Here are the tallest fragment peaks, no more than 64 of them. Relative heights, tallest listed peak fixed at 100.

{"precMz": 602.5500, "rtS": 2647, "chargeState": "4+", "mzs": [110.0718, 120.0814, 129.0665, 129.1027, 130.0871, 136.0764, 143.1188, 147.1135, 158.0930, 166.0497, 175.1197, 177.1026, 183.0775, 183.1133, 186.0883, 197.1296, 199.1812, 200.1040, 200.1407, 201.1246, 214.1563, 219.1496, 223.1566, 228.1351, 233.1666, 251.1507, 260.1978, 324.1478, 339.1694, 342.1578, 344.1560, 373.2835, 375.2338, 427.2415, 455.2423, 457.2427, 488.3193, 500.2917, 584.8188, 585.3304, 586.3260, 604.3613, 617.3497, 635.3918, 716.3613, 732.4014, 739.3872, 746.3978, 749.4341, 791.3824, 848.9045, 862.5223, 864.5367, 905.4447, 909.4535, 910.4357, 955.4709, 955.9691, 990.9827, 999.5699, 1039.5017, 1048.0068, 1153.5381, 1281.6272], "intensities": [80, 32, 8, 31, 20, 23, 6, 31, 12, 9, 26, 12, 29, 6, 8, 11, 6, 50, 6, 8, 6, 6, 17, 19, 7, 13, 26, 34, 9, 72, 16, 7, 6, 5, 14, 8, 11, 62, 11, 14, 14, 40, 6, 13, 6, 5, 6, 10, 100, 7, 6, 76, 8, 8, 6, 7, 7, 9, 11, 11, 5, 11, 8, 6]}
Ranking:
- AQINATLNHYKDEYEEDILK [99%]
Calculated monoisotopic mass: 2406.1703 Da | Precursor error: +0.2 ppm | Explained intensity: 33% | Bond coverage: 13 of 19 | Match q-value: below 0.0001
Annotated peaks:
- 147.1135: y1
- 260.1978: y2
- 373.2835: y3
- 617.3497: y5
- 746.3978: y6
- 909.4535: y7
- 1153.5381: y9
- 1281.6272: y10
- 791.3824: y12++
- 955.4709: y15++
- 990.9827: y16++
- 1048.0068: y17++
- 200.1040: b2
- 129.1027: y1-H2O
- 130.0871: y1-NH3
- 1039.5017: y17-NH3++
- 183.0775: b2-NH3
- 110.0718: Imm-H
- 136.0764: Imm-Y
- 955.9691: y15++ M+1

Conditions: The peptides result from digestion with trypsin. Spectra were acquired by HCD fragmentation.